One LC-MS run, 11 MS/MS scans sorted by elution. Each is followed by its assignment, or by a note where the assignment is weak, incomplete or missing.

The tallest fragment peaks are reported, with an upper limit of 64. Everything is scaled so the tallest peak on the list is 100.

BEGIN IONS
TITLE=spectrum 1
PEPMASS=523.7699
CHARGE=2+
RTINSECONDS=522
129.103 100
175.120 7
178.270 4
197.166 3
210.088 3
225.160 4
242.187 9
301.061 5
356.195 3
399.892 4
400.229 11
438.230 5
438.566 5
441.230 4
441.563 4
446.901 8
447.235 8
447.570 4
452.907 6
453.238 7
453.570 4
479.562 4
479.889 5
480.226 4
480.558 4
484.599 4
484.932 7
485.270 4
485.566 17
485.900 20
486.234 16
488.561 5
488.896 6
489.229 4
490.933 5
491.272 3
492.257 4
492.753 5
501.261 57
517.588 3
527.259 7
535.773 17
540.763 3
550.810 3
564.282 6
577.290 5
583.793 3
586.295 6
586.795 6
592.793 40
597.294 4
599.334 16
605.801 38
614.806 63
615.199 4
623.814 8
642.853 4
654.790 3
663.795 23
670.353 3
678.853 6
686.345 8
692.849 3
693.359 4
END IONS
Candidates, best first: not identified

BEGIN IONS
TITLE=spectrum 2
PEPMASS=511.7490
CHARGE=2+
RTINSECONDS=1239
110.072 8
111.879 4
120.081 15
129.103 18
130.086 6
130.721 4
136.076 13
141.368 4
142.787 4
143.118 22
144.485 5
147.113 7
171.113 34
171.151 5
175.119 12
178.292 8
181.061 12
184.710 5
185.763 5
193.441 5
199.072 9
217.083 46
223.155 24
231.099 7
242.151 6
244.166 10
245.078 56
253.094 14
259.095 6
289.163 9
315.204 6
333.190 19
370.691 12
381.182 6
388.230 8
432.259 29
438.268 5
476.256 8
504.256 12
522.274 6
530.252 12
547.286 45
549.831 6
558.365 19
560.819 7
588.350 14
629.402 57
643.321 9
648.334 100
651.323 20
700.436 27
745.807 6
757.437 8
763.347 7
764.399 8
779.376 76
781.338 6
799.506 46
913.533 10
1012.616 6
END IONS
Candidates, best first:
1. EEIFSQNR - 0.70
2. other - 0.30
Assigned peaks:
175.119  y1
289.163  y2
504.256  y4
651.323  y5
764.399  y6
259.095  b2
231.099  a2
120.081  immonium F
Another precursor seems to contribute: DEMTDVTGR, charge 2, m/z 512.22; its peaks: b2 245.078, y3 333.190, y4 432.259, y5 547.286, y6 648.334, y7 779.376

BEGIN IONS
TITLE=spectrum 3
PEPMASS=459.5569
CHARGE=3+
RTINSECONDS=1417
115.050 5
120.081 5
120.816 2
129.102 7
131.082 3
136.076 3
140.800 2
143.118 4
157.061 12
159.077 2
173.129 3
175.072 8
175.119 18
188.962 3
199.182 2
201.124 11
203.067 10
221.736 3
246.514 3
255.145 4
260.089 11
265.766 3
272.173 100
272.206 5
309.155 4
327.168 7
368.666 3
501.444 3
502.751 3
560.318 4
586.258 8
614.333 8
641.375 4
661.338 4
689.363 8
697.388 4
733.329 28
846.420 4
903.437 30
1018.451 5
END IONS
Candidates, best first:
1. SDGLFAQDRDPR - 0.70
2. other - 0.30
Assigned peaks:
175.119  y1
272.173  y2
502.751  y8²⁺
203.067  b2
260.089  b3
255.145  y2-NH3
175.072  a2
120.081  immonium F

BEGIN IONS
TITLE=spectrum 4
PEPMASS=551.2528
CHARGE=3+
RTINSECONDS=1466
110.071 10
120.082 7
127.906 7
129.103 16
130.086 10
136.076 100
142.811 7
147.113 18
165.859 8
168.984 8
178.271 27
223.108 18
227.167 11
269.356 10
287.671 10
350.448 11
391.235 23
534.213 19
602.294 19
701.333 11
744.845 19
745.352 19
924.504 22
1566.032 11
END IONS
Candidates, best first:
1. YSM(+15.99)DNTPHTPTPFK - 0.90
Modifications: oxidation on M3 | Intensity explained: 65% | Species: Homo sapiens
Assigned peaks:
147.113  y1
391.235  y3
924.504  y8
701.333  y12²⁺
744.845  y13²⁺
129.103  y1-H2O
130.086  y1-NH3
223.108  a2
110.071  immonium H
120.082  immonium F
136.076  immonium Y
745.352  y13²⁺ iso1

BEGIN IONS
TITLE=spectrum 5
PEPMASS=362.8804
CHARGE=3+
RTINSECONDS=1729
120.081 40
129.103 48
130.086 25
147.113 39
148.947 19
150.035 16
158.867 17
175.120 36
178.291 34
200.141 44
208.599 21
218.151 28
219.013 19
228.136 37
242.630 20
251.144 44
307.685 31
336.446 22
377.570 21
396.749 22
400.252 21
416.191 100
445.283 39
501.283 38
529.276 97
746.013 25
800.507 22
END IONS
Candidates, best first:
1. SGRDLINLAK - 0.95
Modifications: none | Intensity explained: 52% | Species: Homo sapiens
Assigned peaks:
147.113  y1
218.151  y2
445.283  y4
416.191  b4
208.599  b4²⁺
529.276  b5
129.103  y1-H2O
130.086  y1-NH3
200.141  y2-H2O
501.283  a5

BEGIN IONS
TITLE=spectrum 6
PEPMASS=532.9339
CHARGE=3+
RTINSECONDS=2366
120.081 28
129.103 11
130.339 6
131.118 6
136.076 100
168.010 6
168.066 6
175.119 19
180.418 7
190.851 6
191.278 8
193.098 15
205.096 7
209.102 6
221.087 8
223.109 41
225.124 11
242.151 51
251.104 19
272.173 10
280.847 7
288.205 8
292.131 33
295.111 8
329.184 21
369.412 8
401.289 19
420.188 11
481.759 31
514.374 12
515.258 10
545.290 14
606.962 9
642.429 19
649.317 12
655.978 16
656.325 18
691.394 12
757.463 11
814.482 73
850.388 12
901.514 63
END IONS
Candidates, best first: unassigned
A peptide near this m/z would explain some peaks: YSGDQILIR, charge 2, m/z 532.79; its peaks: y1 175.119, b2 251.104, y2 288.205, y3 401.289, y4 514.374, y5 642.429, y7 814.482, y8 901.514

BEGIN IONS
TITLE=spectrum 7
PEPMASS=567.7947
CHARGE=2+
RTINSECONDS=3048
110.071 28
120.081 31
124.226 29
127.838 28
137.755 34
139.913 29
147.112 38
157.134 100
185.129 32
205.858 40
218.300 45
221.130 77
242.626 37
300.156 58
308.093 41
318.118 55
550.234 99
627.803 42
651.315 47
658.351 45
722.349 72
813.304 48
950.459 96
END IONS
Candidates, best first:
1. ALDLADM(+15.99)ITR - 0.85
2. other - 0.15
Modifications: oxidation on M7 | Intensity explained: 39% | Species: Homo sapiens
Assigned peaks:
651.315  y5
722.349  y6
950.459  y8
185.129  b2
300.156  b3
658.351  y6-CH4SO
157.134  a2

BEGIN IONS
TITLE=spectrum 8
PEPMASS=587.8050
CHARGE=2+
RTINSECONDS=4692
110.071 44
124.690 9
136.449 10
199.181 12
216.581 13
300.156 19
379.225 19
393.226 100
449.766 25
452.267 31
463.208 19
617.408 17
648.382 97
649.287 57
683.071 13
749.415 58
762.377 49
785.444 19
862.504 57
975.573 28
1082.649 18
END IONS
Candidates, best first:
1. EGLLLWC(+57.02)QR - 0.90
Modifications: carbamidomethylation on C7 | Intensity explained: 20%
Assigned peaks:
463.208  y3
649.287  y4
762.377  y5
300.156  b3

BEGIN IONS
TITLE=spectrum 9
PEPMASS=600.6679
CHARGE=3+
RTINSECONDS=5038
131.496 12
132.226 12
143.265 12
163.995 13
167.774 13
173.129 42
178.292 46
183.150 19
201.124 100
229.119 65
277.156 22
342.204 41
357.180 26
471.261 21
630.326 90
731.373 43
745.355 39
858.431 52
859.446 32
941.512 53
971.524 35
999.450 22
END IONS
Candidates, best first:
1. LDQLIYIPLPDEKSR - 0.90
Modifications: none | Intensity explained: 38% | Species: Homo sapiens
Assigned peaks:
731.373  y6
941.512  y8
471.261  y8²⁺
229.119  b2
357.180  b3
201.124  a2

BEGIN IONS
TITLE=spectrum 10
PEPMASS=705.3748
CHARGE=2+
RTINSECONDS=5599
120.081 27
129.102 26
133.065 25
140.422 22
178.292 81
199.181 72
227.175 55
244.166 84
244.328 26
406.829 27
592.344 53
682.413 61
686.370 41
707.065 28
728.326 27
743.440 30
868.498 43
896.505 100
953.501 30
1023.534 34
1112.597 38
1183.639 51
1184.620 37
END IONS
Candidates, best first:
1. GELQNWPDLLPK - 0.85
2. other - 0.15
Modifications: none | Intensity explained: 24% | Species: Homo sapiens
Assigned peaks:
244.166  y2
682.413  y6
868.498  y7
728.326  b6
129.102  y1-H2O

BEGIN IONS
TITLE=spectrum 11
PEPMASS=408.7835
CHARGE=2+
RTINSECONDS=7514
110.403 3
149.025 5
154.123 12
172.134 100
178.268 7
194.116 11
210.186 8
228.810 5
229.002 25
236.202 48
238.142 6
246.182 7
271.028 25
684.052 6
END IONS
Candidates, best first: unknown

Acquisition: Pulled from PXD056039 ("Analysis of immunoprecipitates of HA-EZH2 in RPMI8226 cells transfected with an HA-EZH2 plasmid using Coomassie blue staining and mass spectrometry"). The material is from Homo sapiens. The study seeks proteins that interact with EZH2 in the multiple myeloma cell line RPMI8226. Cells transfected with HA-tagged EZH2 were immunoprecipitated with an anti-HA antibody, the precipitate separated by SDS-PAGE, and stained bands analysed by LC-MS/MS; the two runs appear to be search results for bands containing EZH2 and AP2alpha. Anti-HA immunoprecipitation from HA-EZH2-transfected RPMI8226 cells; SDS-PAGE, Coomassie-stained bands excised, reduced/alkylated, trypsin digested; nano-LC-MS/MS on LTQ Orbitrap with 1100 HPLC. Sample details: strain: RPMI8226; material: myeloma cell line immunoprecipitate; genotype: transfected with HA-EZH2 plasmid; treatment: anti-HA immunoprecipitation (bait HA-EZH2); extract: anti-HA immunoprecipitate, SDS-PAGE gel band, trypsin digest. Protease for the digest: trypsin. Instrument: LTQ Orbitrap, HCD.